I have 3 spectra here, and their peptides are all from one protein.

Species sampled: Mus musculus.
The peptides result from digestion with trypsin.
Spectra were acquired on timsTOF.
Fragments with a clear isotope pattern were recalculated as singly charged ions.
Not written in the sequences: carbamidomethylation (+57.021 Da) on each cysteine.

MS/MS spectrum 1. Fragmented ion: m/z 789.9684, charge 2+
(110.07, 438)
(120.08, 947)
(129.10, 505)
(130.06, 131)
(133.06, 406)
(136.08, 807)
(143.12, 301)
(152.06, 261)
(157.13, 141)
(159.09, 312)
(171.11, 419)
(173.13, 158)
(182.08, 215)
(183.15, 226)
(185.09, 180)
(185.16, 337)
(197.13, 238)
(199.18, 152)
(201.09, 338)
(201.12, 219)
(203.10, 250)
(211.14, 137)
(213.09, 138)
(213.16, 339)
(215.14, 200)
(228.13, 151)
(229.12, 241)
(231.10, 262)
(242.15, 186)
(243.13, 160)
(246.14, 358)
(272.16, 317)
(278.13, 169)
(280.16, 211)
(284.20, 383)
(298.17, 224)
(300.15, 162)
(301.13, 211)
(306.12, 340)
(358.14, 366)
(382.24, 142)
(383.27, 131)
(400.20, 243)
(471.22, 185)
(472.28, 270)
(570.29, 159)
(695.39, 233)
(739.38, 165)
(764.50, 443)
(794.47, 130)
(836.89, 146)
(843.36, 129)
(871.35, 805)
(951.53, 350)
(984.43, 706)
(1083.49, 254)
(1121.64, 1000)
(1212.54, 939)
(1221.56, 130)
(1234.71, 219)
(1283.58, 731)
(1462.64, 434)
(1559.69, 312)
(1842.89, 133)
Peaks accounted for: 133.06 y1 | 246.14 y2 | 171.11 b2 | 284.20 b3 | 383.27 b4 | 764.50 b8 | 1121.64 b11 | 1234.71 b12 | 228.13 y2-H2O | 229.12 y2-NH3 | 143.12 a2
Assignment: VAIVKPGVPMEIVLN
P(correct): 99%

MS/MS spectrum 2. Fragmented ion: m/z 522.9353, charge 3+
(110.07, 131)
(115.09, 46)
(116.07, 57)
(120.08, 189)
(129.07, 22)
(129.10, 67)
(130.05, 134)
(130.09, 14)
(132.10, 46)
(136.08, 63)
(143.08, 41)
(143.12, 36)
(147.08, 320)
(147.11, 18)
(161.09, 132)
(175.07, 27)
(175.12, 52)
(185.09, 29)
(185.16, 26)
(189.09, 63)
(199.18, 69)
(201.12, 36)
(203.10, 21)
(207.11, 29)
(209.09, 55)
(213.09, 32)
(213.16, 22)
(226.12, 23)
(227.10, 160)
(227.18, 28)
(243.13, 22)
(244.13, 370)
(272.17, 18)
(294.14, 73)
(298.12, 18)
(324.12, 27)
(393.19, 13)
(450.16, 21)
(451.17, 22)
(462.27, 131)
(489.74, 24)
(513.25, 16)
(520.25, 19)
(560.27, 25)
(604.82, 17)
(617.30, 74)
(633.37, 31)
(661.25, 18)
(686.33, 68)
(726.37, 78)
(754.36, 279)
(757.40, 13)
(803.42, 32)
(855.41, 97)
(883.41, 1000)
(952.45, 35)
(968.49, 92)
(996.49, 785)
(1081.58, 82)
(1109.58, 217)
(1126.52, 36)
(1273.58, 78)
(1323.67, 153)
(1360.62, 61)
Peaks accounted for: 147.08 y1 | 244.13 y2 | 617.30 b5 | 754.36 b6 | 883.41 b7 | 996.49 b8 | 1109.58 b9 | 604.82 b10++ | 1323.67 b11 | 129.07 y1-H2O | 130.05 y1-NH3 | 226.12 y2-H2O | 227.10 y2-NH3 | 489.74 b8-H2O++ | 726.37 a6 | 855.41 a7 | 968.49 a8 | 1081.58 a9 | 185.09 internal DP-CO | 185.16 internal IV-CO | 199.18 internal LI-CO | 213.09 internal DP | 213.16 internal IV | 227.18 internal LI | 243.13 internal EL | 110.07 immonium H | 120.08 immonium F
Assignment: SRFPEHELIVDPQ
P(correct): 98%

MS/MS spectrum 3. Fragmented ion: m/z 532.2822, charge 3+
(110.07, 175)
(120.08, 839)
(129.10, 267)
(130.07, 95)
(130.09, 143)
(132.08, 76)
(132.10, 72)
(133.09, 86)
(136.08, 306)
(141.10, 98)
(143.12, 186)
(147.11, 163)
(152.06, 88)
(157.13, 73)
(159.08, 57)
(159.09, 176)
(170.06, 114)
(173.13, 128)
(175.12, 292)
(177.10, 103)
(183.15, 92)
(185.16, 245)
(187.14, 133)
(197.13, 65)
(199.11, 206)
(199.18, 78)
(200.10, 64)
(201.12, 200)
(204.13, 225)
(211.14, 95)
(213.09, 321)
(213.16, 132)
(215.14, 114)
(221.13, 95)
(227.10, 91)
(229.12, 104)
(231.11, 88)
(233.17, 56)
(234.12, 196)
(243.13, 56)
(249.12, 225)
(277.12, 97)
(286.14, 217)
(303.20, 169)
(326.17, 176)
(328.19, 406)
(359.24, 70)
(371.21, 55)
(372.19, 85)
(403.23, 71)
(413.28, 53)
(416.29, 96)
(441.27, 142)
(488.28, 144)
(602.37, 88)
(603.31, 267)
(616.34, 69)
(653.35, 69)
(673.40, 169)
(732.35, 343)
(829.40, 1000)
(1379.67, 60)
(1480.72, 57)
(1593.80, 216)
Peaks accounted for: 175.12 y1 | 359.24 y3 | 488.28 y4 | 603.31 y5 | 732.35 y6 | 829.40 y7 | 213.16 b2 | 328.19 b3 | 441.27 b4 | 653.35 b6 | 185.16 a2 | 413.28 a4 | 326.17 internal DLP
Assignment: VLDLPDLPEDELAR
P(correct): 99%

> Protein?
Hypoxia up-regulated protein 1 (Hyou1, Q9JKR6).

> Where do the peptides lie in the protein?
VAIVKPGVPMEIVLN (47-61), SRFPEHELIVDPQ (118-130), VLDLPDLPEDELAR (705-718).

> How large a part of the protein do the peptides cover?
The peptides cover 42 of the 999 residues, i.e. 4%.